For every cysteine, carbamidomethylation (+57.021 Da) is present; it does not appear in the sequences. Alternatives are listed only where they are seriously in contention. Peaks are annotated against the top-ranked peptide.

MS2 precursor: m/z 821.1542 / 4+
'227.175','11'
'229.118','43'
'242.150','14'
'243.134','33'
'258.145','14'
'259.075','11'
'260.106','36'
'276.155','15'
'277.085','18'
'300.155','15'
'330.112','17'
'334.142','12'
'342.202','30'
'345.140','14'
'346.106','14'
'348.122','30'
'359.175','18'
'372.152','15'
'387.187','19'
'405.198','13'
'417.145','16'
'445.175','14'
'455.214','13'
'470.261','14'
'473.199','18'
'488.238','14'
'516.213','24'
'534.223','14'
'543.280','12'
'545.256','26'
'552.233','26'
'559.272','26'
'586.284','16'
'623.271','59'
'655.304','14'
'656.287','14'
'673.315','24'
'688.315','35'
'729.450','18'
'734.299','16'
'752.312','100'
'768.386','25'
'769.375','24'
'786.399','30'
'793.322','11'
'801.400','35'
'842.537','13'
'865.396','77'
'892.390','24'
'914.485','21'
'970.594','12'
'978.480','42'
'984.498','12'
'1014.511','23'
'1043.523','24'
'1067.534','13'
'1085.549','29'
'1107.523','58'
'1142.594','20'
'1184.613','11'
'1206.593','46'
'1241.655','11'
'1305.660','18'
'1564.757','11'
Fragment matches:
227.18	int(IL)
229.12	int(LD)
242.15	int(QI)
243.13	int(EL)
258.15	y2-18
259.08	int(EM(ox)-18)
260.11	int(MQ)
276.16	y2
277.09	int(EM(ox))
300.16	int(LDA)
330.11	int(AEM(ox)-18)
334.14	int(M(ox)SV)
342.20	int(ILD)
345.14	int(TNE)
348.12	int(AEM(ox))
359.18	int(VMQ)
372.15	int(NEQ)
387.19	y3-18
405.20	y3
470.26	int(QILD)
473.20	int(TNEQ)
488.24	y4-64
534.22	y4-18
545.26	b5
552.23	y4
559.27	y5-64
623.27	y5
655.30	b6-18
656.29	b6-17
673.32	b6
688.32	y6-64
734.30	y6-18
752.31	y6
768.39	b7-18
769.38	b7-17
786.40	b7
801.40	y7-64
865.40	y7
914.49	y8-64
978.48	y8
1014.51	b9
1043.52	y9-64
1067.53	b10-18
1085.55	b10
1107.52	y9
1142.59	y10-64
1184.61	b11
1206.59	y10
1241.66	y11-64
1305.66	y11
1564.76	y13
Proposed sequence: SITNEQILDAVAEM(ox)SVMQVVELIEAM(ox)EEK
Confidence: 85%
Lower-ranked matches: SITNEQILDAVAEMSVM(ox)QVVELIEAM(ox)EEK 10%
Same sequence; the site is what is uncertain.
Modifications: oxidation on M14 and oxidation on M26
Calculated mass: 3280.5764 Da
Intensity explained: 87%
Source protein: Large ribosomal subunit protein bL12 (rplL, B6ENR4)
Organism: Aliivibrio salmonicida

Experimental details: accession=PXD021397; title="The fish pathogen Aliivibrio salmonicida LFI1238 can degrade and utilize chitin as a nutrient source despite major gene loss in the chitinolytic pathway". Biological source: Aliivibrio salmonicida LFI1238. Sample details: strain: LFI1238; medium: minimal medium with 1% beta-chitin as sole carbon source; time: mid-exponential phase. Peptides were generated by digestion with trypsin. Instrument: Q Exactive (fragmentation by HCD).